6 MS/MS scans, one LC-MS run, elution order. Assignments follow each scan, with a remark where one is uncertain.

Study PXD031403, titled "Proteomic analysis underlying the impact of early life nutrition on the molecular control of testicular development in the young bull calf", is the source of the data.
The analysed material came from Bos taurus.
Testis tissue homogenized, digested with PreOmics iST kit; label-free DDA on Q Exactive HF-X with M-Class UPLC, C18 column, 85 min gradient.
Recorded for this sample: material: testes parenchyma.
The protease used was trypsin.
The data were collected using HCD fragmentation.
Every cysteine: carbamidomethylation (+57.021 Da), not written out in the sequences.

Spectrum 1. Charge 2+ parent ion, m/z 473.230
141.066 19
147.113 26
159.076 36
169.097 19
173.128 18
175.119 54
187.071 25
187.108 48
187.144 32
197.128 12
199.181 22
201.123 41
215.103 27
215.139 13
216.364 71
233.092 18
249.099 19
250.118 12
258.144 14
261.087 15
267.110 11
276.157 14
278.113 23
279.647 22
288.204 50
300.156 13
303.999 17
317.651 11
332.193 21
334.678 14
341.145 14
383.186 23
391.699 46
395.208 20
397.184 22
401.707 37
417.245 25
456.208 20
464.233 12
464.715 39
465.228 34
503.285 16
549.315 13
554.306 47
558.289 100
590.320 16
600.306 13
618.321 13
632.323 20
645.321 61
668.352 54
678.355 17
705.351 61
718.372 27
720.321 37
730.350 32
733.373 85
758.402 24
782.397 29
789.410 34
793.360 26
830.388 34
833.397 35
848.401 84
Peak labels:
- y1 +R, 175.119
- y2 +I, 288.204
- y3 +E, 417.245
- y4 +H, 554.306
- y5 +N, 668.352
- y5++, 334.678
- y6 +N, 782.397
- y6++, 391.699
- b2 +YN, 278.113
- y6-NH3++, 383.186
- b2-NH3, 261.087
- a2, 250.118
- precursor-NH3++, 464.715
Sequence: YNNHEIR
Conf.: 99%
Share of listed intensity explained: 23%
From protein: Synaptotagmin binding cytoplasmic RNA interacting protein (SYNCRIP, A0A3Q1M326)
Precursor neutral mass: 944.445 Da
Residues the ladder does not order: none

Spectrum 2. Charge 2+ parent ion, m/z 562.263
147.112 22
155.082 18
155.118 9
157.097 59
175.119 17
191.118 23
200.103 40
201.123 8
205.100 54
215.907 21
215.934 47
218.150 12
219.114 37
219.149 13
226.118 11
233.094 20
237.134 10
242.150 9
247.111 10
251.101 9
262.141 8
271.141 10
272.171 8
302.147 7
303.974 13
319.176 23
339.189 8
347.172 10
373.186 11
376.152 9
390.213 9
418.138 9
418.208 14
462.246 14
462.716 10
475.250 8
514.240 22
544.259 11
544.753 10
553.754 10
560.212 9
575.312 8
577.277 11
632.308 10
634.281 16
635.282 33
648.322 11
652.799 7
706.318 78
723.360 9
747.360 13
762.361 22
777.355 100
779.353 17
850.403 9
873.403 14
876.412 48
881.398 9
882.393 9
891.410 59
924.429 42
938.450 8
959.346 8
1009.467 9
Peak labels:
- y1 +K, 147.112
- y2 +A, 218.150
- y4 +QE, 475.250
- y5 +C, 635.282
- y6 +A, 706.318
- y7 +A, 777.355
- y8 +F, 924.429
- y8++, 462.716
- b3 +AGA, 200.103
- b4 +F, 347.172
- b5 +A, 418.208
- y2-NH3, 201.123
- a4, 319.176
- a5, 390.213
- precursor-NH3++, 553.754
- internal CQE, 418.138
Sequence: AGAFAACQEAK
Conf.: 99%
Share of listed intensity explained: 35%
From protein: E3 ubiquitin-protein ligase (UBR1, E1BIW0)
Precursor neutral mass: 1122.511 Da
Residues the ladder does not order: A1-A3, Q8-E9

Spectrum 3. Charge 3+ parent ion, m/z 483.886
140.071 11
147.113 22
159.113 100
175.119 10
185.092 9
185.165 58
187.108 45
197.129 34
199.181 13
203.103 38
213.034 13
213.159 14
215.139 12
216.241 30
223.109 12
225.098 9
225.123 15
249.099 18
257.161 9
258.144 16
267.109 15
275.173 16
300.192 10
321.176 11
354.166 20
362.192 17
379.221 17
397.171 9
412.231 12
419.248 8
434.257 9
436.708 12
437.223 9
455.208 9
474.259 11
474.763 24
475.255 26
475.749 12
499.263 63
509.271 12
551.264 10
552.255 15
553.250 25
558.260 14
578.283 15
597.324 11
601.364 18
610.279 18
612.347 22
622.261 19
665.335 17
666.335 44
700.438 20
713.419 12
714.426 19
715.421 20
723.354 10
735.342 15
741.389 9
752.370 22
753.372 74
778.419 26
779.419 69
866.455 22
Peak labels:
- y1 +R, 175.119
- y5, 622.261
- y6 +L, 735.342
- y7++ +H, 436.708
- y10++ +FAE, 610.279
- y5-CH4SO, 558.260
- y10-CH4SO++, 578.283
- a2, 203.103
Sequence: TEFAEHLGEM(+15.99)NR
Conf.: 90%
Share of listed intensity explained: 10%
Precursor neutral mass: 1448.636 Da
Residues the ladder does not order: T1-E2, F3-E5, G8-N11

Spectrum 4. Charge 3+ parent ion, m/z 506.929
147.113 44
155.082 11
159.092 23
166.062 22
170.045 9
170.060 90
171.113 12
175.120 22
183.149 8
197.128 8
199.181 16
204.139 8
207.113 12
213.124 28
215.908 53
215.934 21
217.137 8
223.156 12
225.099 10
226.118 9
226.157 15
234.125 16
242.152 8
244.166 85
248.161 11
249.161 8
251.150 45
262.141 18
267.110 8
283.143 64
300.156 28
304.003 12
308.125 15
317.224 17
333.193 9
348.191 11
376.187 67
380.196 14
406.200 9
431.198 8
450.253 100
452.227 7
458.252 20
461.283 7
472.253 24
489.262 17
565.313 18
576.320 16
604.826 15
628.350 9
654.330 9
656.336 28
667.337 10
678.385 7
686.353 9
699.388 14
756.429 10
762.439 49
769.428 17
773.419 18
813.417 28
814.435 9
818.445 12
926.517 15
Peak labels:
- y1 +K, 147.113
- y2 +T, 248.161
- y4 +SH, 472.253
- y6 +NI, 699.388
- y7 +N, 813.417
- y8 +I, 926.517
- y10++ +PQ, 576.320
- y11++ +G, 604.826
- y12++ +Y, 686.353
- a2, 283.143
Sequence: FYGPQINNISHTK
Conf.: 99%
Share of listed intensity explained: 18%
From protein: Actin nucleation-promoting factor WASL (WASL, Q95107)
Precursor neutral mass: 1517.765 Da
Residues the ladder does not order: P4-Q5, N8-I9, S10-H11

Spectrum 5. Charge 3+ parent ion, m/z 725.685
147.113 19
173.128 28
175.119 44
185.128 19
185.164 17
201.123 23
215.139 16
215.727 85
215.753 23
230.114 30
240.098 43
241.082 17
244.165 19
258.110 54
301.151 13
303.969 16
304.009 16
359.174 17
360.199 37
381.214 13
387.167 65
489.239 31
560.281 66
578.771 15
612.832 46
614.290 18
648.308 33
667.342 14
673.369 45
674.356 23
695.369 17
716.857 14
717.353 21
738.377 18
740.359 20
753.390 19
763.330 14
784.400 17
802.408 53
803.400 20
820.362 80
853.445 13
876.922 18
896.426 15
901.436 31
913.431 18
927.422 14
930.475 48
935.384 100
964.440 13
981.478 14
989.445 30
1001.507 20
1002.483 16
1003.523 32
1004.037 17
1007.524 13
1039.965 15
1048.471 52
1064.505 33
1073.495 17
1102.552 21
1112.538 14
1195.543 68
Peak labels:
- y1 +R, 175.119
- y3 +GQ, 360.199
- y4 +E, 489.239
- y5 +A, 560.281
- y6 +L, 673.369
- y7 +E, 802.408
- y8 +Q, 930.475
- y9 +A, 1001.507
- y10 +T, 1102.552
- b10, 1073.495
- y7-H2O, 784.400
- y8-NH3, 913.431
- b7-H2O, 695.369
- b9-NH3, 927.422
- internal AEG-H2O, 240.098
- internal AEG, 258.110
- internal TAQ, 301.151
Sequence: QPTVTSVCAETAQELAEGQR
Conf.: 90%
Share of listed intensity explained: 30%
From protein: PDZ and LIM domain 5 (PDLIM5, A0A3Q1N6S6)
Precursor neutral mass: 2174.033 Da
Residues the ladder does not order: Q1-E10, G18-Q19

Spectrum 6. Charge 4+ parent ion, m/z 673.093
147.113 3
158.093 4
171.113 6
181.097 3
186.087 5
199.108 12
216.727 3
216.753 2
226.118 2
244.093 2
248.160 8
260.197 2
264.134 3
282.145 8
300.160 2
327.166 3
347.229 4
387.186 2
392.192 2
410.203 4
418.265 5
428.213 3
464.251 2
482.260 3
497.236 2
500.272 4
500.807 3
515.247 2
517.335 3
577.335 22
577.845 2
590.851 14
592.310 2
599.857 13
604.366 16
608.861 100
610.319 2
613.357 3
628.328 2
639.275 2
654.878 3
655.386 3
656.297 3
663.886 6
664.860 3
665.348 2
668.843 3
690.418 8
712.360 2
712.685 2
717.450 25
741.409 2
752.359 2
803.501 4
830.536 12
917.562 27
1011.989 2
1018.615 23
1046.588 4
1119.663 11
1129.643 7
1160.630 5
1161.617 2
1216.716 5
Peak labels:
- y6, 712.360
- y1-NH3, 158.093
- precursor-NH3++++, 668.843
Sequence: QAELLLSGAEFHHYVGGPAETHAVR
Conf.: 60%
Precursor neutral mass: 2688.343 Da
Further peaks fit a co-eluting peptide: GAPTTSLISVAVTK (2+), giving y1 147.113, b3 226.118, y2 248.160, b4 327.166, y3 347.229, y4 418.265, b5 428.213, b6 515.247, y5 517.335, y6 604.366, b7 628.328, y7 717.450, y8 830.536, y9 917.562, y10 1018.615, y11 1119.663, y12 1216.716